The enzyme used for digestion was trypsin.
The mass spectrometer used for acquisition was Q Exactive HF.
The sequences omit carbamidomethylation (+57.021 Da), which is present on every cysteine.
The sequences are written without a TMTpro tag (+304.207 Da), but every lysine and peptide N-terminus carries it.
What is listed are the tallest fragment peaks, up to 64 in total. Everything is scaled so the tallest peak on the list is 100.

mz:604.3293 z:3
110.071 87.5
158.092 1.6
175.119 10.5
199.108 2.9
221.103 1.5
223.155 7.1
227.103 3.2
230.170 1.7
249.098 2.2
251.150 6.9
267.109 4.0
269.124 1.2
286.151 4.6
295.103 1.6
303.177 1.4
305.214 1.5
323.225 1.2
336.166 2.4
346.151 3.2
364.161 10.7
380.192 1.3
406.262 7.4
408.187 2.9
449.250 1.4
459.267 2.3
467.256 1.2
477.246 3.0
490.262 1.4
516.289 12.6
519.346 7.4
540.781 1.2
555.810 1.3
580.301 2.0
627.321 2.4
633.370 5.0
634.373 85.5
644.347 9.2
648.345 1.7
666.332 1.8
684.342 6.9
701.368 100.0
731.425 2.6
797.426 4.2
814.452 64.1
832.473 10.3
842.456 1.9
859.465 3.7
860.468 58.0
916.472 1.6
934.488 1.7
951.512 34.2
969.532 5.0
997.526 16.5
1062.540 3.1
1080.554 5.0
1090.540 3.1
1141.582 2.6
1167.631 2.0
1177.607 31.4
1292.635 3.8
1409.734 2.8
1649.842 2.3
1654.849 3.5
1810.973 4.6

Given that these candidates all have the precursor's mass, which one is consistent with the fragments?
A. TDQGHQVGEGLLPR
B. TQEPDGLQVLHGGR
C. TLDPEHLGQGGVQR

C, i.e. TLDPEHLGQGGVQR. b and y ions that find a matching peak: 2 for A, 2 for B and 22 for C.

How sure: 99%
Peaks accounted for: y1 175.119 | y2 303.177 | y4 459.267 | y5 516.289 | y6 644.347 | y7 701.368 | y8 814.452 | y9 951.512 | y10 1080.554 | y10++ 540.781 | y11 1177.607 | y12 1292.635 | b1 406.262 | b2 519.346 | b3 634.373 | b4 731.425 | b5 860.468 | b6 997.526 | b7++ 555.810 | b8 1167.631 | b9++ 648.345 | b11 1409.734 | y1-NH3 158.092 | y2-NH3 286.151 | y6-NH3 627.321 | y7-NH3 684.342 | y8-NH3 797.426 | y9-NH3 934.488 | y10-H2O 1062.540 | y11-H2O++ 580.301 | b5-H2O 842.456 | b6-H2O++ 490.262 | a5 832.473 | a6 969.532 | precursor 1810.973 | PE-CO internal 199.108 | HL-CO internal 223.155 | PE internal 227.103 | EH-H2O internal 249.098 | HL internal 251.150 | EH internal 267.109 | PEH-H2O internal 346.151 | PEH internal 364.161 | EHL internal 380.192 | PEHL internal 477.246 | immonium H 110.071 | intact tag 305.214